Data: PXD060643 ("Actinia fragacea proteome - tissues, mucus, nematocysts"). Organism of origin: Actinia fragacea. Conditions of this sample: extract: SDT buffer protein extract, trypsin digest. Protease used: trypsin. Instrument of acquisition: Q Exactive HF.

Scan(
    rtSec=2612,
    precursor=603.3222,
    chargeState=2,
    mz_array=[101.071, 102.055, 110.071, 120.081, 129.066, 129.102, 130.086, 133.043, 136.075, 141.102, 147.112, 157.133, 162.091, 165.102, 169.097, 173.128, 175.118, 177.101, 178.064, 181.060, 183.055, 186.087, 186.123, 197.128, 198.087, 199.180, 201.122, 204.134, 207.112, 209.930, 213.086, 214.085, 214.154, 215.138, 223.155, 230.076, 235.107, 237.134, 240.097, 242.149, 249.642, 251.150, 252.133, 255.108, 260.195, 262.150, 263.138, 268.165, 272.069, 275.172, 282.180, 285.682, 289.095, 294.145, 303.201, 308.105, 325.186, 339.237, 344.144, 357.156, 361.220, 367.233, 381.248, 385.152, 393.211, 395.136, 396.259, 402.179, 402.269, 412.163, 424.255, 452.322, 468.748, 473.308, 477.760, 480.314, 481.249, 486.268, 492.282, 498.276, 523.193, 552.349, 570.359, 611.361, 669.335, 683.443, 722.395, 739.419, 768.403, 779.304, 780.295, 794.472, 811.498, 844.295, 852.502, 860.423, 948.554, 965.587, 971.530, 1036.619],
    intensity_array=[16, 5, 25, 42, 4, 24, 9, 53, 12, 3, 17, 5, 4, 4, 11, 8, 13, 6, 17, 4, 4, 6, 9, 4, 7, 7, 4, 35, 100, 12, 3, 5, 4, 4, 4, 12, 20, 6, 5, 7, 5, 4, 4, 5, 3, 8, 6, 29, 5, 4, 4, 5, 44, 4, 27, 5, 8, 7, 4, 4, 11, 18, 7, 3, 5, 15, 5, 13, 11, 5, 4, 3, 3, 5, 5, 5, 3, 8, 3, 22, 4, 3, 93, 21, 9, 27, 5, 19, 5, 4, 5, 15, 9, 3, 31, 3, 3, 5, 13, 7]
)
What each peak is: 147.112 y1, 204.134 y2, 303.201 y3, 402.269 y4, 473.308 y5, 570.359 y6, 285.682 y6^2, 683.443 y7, 811.498 y8, 971.530 y9, 486.268 y9^2, 235.107 b2, 395.136 b3, 523.193 b4, 129.102 y1-H2O, 130.086 y1-NH3, 186.123 y2-H2O, 794.472 y8-NH3, 477.760 y9-NH3^2, 207.112 a2, 268.165 int. PAV, 282.180 int. LPA, 367.233 int. PAVV, 381.248 int. LPAV, 402.179 int. C[Carbamidomethyl]QL, 424.255 int. PAVVG, 101.071 imm(Q), 120.081 imm(F), 133.043 imm(C(cam))
ID: SFC[Carbamidomethyl]QLPAVVGK, 99%
PTMs: carbamidomethylation on C3
Monoisotopic mass: 1204.6274 Da
Error: +2.0 ppm
Explained intensity: 55%
Source protein: Actinia tenebrosa protease inhibitors (A0A6P8HC43)
Neutral mass: 1204.630 Da
Order not shown by the fragments: S1-F2